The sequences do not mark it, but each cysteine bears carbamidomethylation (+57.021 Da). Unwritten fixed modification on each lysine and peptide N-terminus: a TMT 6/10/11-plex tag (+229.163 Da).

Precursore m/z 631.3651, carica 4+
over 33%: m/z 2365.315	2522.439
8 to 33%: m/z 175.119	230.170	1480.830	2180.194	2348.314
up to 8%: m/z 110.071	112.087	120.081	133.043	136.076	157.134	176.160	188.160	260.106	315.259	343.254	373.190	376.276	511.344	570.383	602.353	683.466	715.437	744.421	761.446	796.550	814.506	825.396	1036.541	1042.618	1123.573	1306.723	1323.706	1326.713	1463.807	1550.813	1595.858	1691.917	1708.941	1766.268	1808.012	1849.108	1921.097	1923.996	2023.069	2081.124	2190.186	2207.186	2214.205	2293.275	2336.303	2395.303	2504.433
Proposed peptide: IVCLVLDKSGSMGGKDR (99%)
PTMs: only the fixed ones
Calculated mass: 2521.4329 Da
Precursor mass error: -0.6 ppm
Explained intensity: 68%
Bond coverage: 11 of 16
Organism: Homo sapiens
Interpreted peaks: 2522.439 [precursor] | 1480.830 [y10] | 230.170 [tag ion] | 2348.314 [b16] | 2180.194 [y16] | 175.119 [y1] | 602.353 [b3] | 1708.941 [y12] | 2081.124 [y15] | 715.437 [b4] | 343.254 [b1] | 814.506 [b5] | 1595.858 [y11] | 1042.618 [b7] | 315.259 [a1] | 1808.012 [y13] | 1921.097 [y14] | 1123.573 [y9] | 1691.917 [y12-NH3] | 373.190 [internal-VCL] | 133.043 [immonium C(cam)] | 1463.807 [y10-NH3] | 1036.541 [y8] | 112.087 [immonium R-NH3] | 761.446 [y5] | 744.421 [y5-NH3]

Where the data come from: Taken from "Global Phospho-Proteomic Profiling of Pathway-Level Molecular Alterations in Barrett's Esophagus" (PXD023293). The specimen is from Homo sapiens. Sample details: material: esophageal biopsy; multiplexed: Barrett's esophagus, paired adjacent normal and non-Barrett's control biopsies. Protease used: trypsin. Analysis was carried out on Q Exactive HF-X. Multiply charged fragments may be listed at their singly charged m/z, since the data were charge-deconvoluted.